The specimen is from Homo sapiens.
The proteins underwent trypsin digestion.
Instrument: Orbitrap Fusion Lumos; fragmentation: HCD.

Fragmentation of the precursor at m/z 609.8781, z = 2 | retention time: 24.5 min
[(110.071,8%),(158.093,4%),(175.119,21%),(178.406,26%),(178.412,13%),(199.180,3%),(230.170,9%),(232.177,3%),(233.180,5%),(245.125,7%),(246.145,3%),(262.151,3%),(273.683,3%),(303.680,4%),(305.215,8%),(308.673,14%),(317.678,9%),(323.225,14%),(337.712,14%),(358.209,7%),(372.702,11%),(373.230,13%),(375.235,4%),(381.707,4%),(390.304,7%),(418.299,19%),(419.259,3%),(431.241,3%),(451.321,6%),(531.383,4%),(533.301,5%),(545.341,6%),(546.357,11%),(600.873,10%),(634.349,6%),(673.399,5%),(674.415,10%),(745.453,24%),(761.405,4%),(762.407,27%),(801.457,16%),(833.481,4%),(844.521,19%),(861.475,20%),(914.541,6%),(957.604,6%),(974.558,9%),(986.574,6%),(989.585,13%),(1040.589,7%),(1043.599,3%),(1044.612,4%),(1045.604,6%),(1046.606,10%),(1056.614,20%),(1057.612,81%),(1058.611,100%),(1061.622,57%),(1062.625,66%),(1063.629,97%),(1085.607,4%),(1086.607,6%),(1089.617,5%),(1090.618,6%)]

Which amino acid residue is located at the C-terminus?
Arginine (R).

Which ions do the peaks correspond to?
y1 = 175.119, y2 = 262.151, y3 = 375.235, y5 = 545.341, y6 = 673.399, y7 = 801.457, b1 = 418.299, b2 = 546.357, b3 = 674.415, b4 = 745.453, b5 = 844.521, b6 = 957.604, y1-NH3 = 158.093, y2-NH3 = 245.125, y3-NH3 = 358.209, a1 = 390.304, precursor-H2O++ = 600.873, cleaved tag = 305.215

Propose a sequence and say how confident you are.
(tmtpro)-LQQAVLSR (0.99)

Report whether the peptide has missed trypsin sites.
There are none.

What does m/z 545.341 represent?
The peak at m/z 545.341 is the ion y5, which here means the last 5 residues (AVLSR), charge 1+.